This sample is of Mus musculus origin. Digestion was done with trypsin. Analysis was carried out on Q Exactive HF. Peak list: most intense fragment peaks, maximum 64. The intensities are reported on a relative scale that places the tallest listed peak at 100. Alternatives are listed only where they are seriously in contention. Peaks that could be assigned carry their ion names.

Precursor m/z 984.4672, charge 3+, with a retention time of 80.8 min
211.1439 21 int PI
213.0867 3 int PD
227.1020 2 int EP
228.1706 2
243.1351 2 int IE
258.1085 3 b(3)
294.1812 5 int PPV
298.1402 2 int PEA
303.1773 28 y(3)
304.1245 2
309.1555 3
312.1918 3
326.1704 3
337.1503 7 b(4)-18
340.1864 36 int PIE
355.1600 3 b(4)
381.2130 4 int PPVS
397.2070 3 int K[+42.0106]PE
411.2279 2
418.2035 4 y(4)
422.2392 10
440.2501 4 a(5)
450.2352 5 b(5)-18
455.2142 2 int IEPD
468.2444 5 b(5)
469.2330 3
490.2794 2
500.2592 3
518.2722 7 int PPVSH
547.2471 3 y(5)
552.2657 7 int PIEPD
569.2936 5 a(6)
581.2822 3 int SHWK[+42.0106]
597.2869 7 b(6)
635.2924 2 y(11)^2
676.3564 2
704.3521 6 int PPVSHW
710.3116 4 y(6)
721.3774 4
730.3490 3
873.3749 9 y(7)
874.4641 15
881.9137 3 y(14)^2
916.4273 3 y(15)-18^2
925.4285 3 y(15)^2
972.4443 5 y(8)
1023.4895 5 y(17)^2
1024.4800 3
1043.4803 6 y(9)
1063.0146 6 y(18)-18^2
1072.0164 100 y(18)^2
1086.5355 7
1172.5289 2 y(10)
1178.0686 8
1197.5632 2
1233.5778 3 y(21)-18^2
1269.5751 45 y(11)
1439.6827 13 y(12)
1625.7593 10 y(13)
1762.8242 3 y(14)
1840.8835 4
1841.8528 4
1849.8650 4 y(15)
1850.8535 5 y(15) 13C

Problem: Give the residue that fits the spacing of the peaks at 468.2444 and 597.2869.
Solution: Spacing 129.0425 -> glutamate (E), residue mass 129.0426.

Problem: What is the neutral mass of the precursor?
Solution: 2950.380 Da, the result of (m/z minus 1.00728) times 3.

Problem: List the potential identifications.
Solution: EGAPIEPDPPVSHWK[+42.0106]PEAVYYEDGAR
Conf.: near certain

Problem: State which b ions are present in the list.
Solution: b3, b4, b5 and b6.

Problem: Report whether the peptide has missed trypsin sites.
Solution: None.

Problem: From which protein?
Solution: Isoform 2 of Serine/threonine-protein phosphatase PGAM5, mitochondrial (Pgam5, Q8BX10-2), residues 176 to 201.